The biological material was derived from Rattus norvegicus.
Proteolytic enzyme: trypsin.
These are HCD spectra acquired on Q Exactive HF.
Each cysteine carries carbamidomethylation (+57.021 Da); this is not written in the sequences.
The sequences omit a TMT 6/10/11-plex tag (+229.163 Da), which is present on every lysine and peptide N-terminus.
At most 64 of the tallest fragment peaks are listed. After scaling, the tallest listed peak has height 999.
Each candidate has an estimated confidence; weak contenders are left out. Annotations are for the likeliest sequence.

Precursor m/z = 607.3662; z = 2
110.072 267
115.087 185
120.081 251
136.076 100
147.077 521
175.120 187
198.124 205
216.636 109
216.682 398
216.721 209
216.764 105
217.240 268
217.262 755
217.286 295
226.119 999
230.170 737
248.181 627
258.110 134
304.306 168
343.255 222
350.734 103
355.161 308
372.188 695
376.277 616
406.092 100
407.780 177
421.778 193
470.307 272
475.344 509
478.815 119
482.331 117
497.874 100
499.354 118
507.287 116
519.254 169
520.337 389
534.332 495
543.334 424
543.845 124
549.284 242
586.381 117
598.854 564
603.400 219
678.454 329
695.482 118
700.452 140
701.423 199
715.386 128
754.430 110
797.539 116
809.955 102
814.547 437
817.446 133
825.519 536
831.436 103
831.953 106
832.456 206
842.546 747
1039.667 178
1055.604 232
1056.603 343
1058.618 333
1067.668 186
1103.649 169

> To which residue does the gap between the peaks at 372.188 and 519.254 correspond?
For a gap of 147.066, the match is phenylalanine (F), with residue mass 147.068.

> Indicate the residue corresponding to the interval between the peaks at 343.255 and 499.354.
Subtraction gives 156.099, which matches the residue mass of arginine (R) (156.101).

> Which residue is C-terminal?
Q (glutamine).

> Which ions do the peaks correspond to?
147.077 → y1 +Q
372.188 → y3 +PQ
519.254 → y4 +F
715.386 → y6 +PV
343.255 → b1 +I
499.354 → b2 +R
695.482 → b4 +PV
842.546 → b5 +F
421.778 → b5++
470.307 → b6++ +P
1067.668 → b7 +Q
534.332 → b7++
258.110 → y2-NH3
355.161 → y3-NH3
482.331 → b2-NH3
678.454 → b4-NH3
825.519 → b5-NH3
814.547 → a5
1039.667 → a7
598.854 → precursor-NH3++
120.081 → immonium F
230.170 → cleaved tag

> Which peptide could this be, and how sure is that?
IRPVFPQQ
Match probability: 0.99